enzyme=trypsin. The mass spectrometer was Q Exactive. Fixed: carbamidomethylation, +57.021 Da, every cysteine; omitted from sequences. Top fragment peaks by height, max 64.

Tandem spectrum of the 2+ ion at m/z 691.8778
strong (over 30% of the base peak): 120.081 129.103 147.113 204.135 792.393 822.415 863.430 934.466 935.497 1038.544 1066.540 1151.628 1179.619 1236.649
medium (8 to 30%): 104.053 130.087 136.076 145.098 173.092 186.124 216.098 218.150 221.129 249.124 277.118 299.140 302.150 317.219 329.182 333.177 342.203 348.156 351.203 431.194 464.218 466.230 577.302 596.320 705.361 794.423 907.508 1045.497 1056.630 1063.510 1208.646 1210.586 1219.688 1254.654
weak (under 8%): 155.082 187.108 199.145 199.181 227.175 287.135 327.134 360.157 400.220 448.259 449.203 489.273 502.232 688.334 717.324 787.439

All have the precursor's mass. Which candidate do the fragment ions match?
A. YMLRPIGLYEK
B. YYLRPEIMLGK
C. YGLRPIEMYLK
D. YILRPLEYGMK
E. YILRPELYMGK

Option: B; peptide: YYLRPEIMLGK. Count the b and y ions that match: 3 for A, 14 for B, 3 for C, 3 for D and 5 for E.

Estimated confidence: confident, 99%
Ions assigned: 1066.540 = b8+, 935.497 = b7+, 822.415 = b6+, 1151.628 = a9+, 1038.544 = a8+, 204.135 = y2+, 129.103 = y1-H2O+, 1179.619 = b9+, 147.113 = y1+, 1236.649 = b10+, 136.076 = immonium Y, 130.087 = y1-NH3+, 317.219 = y3+, 596.320 = b4+, 907.508 = a7+, 104.053 = immonium M, 186.124 = y2-H2O+, 299.140 = a2+, 1208.646 = a10+, 794.423 = a6+, 1219.688 = y10+, 1056.630 = y9+, 327.134 = b2+, 448.259 = y4+, 187.108 = y2-NH3+, 787.439 = y7+
Probably co-isolated: ATFEAASQLMDAK (2+, m/z 691.84): 173.092 = b2+, 218.150 = y2+, 333.177 = y3+, 449.203 = b4+, 464.218 = y4+, 577.302 = y5+, 705.361 = y6+, 792.393 = y7+, 863.430 = y8+, 934.466 = y9+, 1063.510 = y10+, 1210.586 = y11+